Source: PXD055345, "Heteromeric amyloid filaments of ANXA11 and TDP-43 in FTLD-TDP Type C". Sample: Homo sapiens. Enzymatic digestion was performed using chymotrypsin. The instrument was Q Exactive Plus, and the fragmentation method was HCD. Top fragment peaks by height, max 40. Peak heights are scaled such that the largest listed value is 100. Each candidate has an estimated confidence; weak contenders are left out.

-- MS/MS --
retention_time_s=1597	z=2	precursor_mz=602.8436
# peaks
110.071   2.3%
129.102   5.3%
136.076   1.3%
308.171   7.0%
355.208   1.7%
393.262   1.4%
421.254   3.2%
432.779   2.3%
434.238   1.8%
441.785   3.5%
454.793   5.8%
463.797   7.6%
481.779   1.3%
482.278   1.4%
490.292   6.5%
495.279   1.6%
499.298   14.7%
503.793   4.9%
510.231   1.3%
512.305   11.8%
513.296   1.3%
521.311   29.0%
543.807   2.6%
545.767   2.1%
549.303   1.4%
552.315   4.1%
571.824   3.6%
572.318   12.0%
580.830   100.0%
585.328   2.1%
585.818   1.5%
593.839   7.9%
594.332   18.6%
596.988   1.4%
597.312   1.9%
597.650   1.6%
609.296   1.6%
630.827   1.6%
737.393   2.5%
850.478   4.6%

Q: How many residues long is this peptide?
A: 10 amino acid residues.

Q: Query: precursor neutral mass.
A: Multiplying (m/z − 1.00728) by 2 gives a neutral mass of 1203.673 Da.

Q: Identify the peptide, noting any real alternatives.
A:
* TPRIKVGRDY: confident

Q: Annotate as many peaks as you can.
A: 136.076 -> Imm-Y; 355.208 -> b3; 454.793 -> b8++; 495.279 -> y8-NH3++; 503.793 -> y8++; 510.231 -> y4; 512.305 -> b9++; 543.807 -> y9-NH3++; 552.315 -> y9++; 593.839 -> precursor-H2O++; 594.332 -> precursor-NH3++; 609.296 -> y5; 737.393 -> y6; 850.478 -> y7

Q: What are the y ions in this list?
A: y4, y5, y6, y7, y8 and y9.

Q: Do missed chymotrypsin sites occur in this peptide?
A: None were missed.

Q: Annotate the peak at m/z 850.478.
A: The signal at m/z 850.478 corresponds to y7, namely the last 7 residues (IKVGRDY), charge 1+.

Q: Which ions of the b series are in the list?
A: b3, b8 and b9.